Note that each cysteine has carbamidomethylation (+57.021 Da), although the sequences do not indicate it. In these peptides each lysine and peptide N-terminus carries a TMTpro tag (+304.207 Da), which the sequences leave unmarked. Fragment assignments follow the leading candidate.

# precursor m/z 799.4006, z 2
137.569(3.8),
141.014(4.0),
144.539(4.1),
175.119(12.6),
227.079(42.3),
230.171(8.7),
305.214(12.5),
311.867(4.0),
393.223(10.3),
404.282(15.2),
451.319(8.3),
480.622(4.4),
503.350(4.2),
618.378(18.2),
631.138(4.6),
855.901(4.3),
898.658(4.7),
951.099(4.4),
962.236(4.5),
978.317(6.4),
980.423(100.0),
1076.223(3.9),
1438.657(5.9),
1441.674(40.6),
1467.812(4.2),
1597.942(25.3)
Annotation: 175.119 is y(1); 393.223 is y(3); 980.423 is y(9); 404.282 is b(1); 503.350 is b(2); 618.378 is b(3); 305.214 is tag ion
Possible sequences:
1) VVDPTGCGDAFR	fairly high
Precursor error: -1.5 ppm | Share of listed intensity explained: 48% | Bonds covered: 5 of 11 | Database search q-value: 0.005 | Residues the ladder does not order: P4-D9, A10-F11

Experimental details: The peptides come from proteins digested with trypsin. Tandem mass spectra were obtained on Orbitrap Exploris 480. Where isotope peaks gave a fragment's charge, it was converted to its singly charged m/z.